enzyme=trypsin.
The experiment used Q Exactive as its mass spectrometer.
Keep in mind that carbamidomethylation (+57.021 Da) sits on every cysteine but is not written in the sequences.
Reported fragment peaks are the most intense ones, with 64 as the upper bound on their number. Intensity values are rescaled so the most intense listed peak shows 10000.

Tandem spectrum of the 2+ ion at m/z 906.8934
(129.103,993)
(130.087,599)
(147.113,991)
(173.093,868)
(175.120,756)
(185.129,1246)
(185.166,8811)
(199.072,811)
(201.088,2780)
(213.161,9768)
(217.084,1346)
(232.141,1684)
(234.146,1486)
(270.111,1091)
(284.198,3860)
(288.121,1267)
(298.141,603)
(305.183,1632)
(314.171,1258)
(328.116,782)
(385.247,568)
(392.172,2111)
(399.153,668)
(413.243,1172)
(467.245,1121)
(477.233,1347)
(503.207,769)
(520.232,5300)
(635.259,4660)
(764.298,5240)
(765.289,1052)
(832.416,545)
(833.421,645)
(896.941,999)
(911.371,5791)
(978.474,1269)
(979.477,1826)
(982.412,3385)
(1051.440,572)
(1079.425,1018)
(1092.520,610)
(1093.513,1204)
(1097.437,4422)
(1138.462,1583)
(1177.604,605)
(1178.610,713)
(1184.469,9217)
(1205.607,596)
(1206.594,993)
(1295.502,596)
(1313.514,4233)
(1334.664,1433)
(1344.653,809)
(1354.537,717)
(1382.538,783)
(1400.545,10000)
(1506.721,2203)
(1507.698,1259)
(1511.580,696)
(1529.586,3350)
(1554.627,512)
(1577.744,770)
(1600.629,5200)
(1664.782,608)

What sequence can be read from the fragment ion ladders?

The precursor ion (m/z 906.8934, charge 2+) has a neutral mass of 1811.772 Da.

The y ions, taken from the C-terminus, build up from water plus a proton (19.018):
y1 175.120: +156.102 = R
y2 232.141: +57.021 = G
y3 392.172: +160.031 = C(+57.02)
y4 520.232: +128.060 = Q
y5 635.259: +115.027 = D
y6 764.298: +129.039 = E
y7 911.371: +147.073 = F
y8 982.412: +71.041 = A
y9 1097.437: +115.025 = tentatively D
y10 1184.469: +87.032 = S
y11 1313.514: +129.045 = E
y12 1400.545: +87.031 = S
y13 1529.586: +129.041 = E
y14 1600.629: +71.043 = A
From the end of the y ladder to the whole peptide (MH+): 212.15 = a gap consistent with L/I + V

b series, read from the N-terminus, beginning at a proton (1.007):
b2 213.161: +212.154 = a gap consistent with L/I + V
b3 284.198: +71.037 = A
b4 413.243: +129.045 = E

Combined: <gap 212.154>AESES<gap 115.025>AFEDQCGR. These steps give only the mass of each gap.

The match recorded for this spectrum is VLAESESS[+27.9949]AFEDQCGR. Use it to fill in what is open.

VL weighs 212.152, for the gap of 212.154.
S[+27.9949] weighs 115.027, for the gap of 115.025.
The whole peptide comes to 1811.763 Da, against 1811.772 measured.

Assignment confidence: 0.90
Ions assigned: 173.093 -> int AE-CO; 175.120 -> y(1); 185.129 -> int LA; 185.166 -> a(2); 199.072 -> int ES-H2O; 201.088 -> int AE; 213.161 -> b(2); 217.084 -> int ES; 232.141 -> y(2); 270.111 -> int AES-H2O; 284.198 -> b(3); 288.121 -> int AES; 314.171 -> int LAE; 385.247 -> a(4); 392.172 -> y(3); 413.243 -> b(4); 503.207 -> y(4)-NH3; 520.232 -> y(4); 635.259 -> y(5); 764.298 -> y(6); 911.371 -> y(7); 982.412 -> y(8); 1079.425 -> y(9)-H2O; 1097.437 -> y(9); 1184.469 -> y(10); 1295.502 -> y(11)-H2O; 1313.514 -> y(11); 1382.538 -> y(12)-H2O; 1400.545 -> y(12); 1511.580 -> y(13)-H2O; 1529.586 -> y(13); 1600.629 -> y(14)